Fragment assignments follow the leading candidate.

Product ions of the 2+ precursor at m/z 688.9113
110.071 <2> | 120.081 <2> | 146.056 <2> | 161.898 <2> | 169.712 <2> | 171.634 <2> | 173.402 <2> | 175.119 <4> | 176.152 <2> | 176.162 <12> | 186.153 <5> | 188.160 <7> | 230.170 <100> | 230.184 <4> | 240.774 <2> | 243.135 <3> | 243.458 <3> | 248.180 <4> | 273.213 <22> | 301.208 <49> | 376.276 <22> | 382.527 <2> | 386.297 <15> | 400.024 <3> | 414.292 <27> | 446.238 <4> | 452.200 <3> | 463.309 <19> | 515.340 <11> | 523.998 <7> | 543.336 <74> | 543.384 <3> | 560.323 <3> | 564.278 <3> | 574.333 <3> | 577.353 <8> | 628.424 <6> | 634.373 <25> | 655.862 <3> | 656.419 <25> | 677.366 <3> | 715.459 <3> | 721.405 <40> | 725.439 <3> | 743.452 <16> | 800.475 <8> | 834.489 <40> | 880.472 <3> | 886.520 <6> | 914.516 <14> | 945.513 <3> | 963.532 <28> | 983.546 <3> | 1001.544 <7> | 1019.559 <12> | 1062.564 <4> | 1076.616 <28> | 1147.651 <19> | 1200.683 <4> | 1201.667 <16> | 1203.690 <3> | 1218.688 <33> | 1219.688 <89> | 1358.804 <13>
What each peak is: 376.276: y1 +K[+229.1629], 463.309: y2 +S, 577.353: y3 +N, 634.373: y4 +G, 721.405: y5 +S, 834.489: y6 +L, 963.532: y7 +E, 1076.616: y8 +L, 301.208: b1 +[+229.1629]-A, 414.292: b2 +L, 543.336: b3 +E, 656.419: b4 +L, 743.452: b5 +S, 800.475: b6 +G, 914.516: b7 +N, 1001.544: b8 +S, 560.323: y3-NH3, 945.513: y7-H2O, 725.439: b5-H2O, 983.546: b8-H2O, 273.213: a1, 386.297: a2, 515.340: a3, 628.424: a4, 715.459: a5, 886.520: a7, 243.135: int LE, 230.170: intact tag
Peptide matches: {"[+229.1629]-ALELSGNSK[+229.1629]": 0.99}
Modified residues: a TMT 6/10/11-plex tag on the N-terminus and a TMT 6/10/11-plex tag on K9 | Elemental formula: C54[13C]8H107N13[15N]2O19 | Precursor mass error: +0.3 ppm | Matched intensity: 68% | Bonds covered: 8 of 8 | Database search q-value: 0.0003 | Precursor neutral mass: 1375.808 Da | Residues the ladder does not order: none

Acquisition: Source organism: Canis lupus familiaris. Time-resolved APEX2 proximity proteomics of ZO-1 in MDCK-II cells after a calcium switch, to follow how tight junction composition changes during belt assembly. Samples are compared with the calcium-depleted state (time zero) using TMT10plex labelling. Conditions of this sample: strain: MDCK-II. The digesting enzyme was trypsin. What were the spectra measured on? Orbitrap Fusion Lumos.